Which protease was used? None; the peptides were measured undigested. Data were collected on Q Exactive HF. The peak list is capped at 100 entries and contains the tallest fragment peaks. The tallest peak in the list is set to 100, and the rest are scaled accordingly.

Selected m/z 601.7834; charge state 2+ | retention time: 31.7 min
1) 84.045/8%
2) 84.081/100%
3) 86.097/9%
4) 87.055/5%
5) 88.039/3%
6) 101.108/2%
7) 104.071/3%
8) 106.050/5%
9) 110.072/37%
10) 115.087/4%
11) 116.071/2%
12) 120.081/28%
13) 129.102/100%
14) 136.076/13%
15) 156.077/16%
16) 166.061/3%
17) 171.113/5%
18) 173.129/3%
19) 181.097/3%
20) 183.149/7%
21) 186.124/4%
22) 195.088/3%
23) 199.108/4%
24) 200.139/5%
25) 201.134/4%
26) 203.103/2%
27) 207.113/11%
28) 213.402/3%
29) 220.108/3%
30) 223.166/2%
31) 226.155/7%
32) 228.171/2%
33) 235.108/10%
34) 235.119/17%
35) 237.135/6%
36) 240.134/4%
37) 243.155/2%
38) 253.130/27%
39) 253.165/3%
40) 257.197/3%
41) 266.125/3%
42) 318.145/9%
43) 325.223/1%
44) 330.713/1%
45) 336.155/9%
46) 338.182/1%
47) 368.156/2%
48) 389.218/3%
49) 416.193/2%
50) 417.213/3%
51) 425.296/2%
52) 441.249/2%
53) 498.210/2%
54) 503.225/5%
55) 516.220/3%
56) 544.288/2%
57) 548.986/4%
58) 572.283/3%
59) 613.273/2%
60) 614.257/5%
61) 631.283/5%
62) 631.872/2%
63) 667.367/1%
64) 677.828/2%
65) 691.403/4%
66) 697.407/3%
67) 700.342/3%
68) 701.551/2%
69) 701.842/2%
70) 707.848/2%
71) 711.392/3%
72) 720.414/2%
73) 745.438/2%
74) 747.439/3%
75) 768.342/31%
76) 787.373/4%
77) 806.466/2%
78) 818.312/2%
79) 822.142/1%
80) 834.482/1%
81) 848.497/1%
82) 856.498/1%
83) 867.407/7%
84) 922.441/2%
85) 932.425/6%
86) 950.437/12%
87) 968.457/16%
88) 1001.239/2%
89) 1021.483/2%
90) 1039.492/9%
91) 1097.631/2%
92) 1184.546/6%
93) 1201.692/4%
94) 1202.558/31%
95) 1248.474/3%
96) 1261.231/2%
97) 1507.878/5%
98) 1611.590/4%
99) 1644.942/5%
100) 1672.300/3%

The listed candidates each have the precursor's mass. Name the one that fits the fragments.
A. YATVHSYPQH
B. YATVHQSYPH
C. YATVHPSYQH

B, namely YATVHQSYPH.

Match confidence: near certain
Fragment assignments: 156.077 y1, 253.130 y2, 416.193 y3, 503.225 y4, 631.283 y5, 768.342 y6, 867.407 y7, 968.457 y8, 1039.492 y9, 235.108 b2, 336.155 b3, 572.283 b5, 700.342 b6, 787.373 b7, 950.437 b8, 235.119 y2-H2O, 613.273 y5-H2O, 614.257 y5-NH3, 1021.483 y9-H2O, 318.145 b3-H2O, 417.213 b4-H2O, 932.425 b8-H2O, 207.113 a2, 544.288 a5, 922.441 a8, 1202.558 parent, 338.182 int TVH, 516.220 int HQSY, 84.045 imm(Q-NH3), 110.072 imm(H), 136.076 imm(Y)